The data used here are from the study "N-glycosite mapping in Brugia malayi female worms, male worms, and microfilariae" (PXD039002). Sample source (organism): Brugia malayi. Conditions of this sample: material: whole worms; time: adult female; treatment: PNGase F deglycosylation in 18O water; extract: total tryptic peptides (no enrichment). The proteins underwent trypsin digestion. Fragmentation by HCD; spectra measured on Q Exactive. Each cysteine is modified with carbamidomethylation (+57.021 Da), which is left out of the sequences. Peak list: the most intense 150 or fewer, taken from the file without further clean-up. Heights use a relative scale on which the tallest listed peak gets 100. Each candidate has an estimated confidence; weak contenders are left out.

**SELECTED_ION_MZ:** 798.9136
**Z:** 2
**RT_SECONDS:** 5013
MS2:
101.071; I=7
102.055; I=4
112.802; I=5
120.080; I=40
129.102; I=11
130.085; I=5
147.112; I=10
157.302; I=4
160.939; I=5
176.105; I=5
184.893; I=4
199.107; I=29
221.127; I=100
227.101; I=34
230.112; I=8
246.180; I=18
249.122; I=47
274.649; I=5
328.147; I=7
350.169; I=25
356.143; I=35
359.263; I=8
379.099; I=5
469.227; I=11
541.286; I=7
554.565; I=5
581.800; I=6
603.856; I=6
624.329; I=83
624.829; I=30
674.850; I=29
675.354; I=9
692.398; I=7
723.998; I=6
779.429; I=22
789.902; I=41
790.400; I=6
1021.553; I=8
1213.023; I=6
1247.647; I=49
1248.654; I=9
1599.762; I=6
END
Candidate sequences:
1. TFTPEEISSM(ox)VLVK (very high, 99%)
Modifications: oxidation on M10; Molecular formula: C71H117N15O24S; Theoretical neutral mass: 1595.8117 Da; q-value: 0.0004; Observed mass: 1595.813 Da
Matched peaks: a2 (221.13), y11²⁺ (624.33), y11 (1247.65), b2 (249.12), precursor-H2O²⁺ (789.90), immonium F (120.08), int(PEE) (356.14), int(PE) (227.10), y11²⁺ 13C (624.83), y12²⁺ (674.85), int(TP) (199.11), b3 (350.17), y7 (779.43), y2 (246.18), y1-H2O (129.10), int(PEEI) (469.23), y1 (147.11), y11 13C (1248.65), y12²⁺ 13C (675.35), y3 (359.26), y9 (1021.55), int(TPE) (328.15), y6 (692.40), precursor-H2O²⁺ 13C (790.40), y1-NH3 (130.09), immonium E (102.06)